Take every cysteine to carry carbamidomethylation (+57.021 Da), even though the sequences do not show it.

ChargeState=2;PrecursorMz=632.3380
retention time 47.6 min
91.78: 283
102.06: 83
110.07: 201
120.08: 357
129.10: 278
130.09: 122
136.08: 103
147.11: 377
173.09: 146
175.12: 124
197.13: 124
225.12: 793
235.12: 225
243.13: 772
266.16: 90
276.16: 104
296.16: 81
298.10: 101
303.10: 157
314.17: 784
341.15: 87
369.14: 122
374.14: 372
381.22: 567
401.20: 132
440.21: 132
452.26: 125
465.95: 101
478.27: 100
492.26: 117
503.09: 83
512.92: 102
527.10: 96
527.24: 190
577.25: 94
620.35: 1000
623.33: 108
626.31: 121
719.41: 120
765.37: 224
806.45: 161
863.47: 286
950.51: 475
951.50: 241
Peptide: [Acetyl]-SLASGSVPAAPHK, probability 0.99
Modified residues: acetylation on the N-terminus
Chemical formula: C55H90N16O18
Calculated mass: 1262.6619 Da
Explained intensity: 70%
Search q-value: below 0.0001
Protein: Microtubule-associated protein 4 (Map4, P27546)
Location: 713-725
Protein's organism: Mus musculus
Fragment assignments:
147.11,y1
381.22,y3
452.26,y4
620.35,y6
719.41,y7
806.45,y8
863.47,y9
950.51,y10
243.13,b2
314.17,b3
401.20,b4
129.10,y1-H2O
130.09,y1-NH3
266.16,y2-H2O
225.12,b2-H2O
296.16,b3-H2O
440.21,b5-H2O
527.24,b6-H2O
626.31,b7-H2O
102.06,a1
623.33,p-H2O++
197.13,int. VP
235.12,int. PH
110.07,imm. H

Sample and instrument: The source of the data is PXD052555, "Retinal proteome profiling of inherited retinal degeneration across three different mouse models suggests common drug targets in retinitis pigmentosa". Origin (species): Mus musculus. Conditions of this sample: material: retina; genotype: wild type; health: healthy; time: postnatal day 38; setting: dark rearing to postnatal day 28, then cyclic light rearing for 9 days; sex: male. The peptides come from proteins digested with trypsin. Note that the data were acquired on Q Exactive with HCD fragmentation.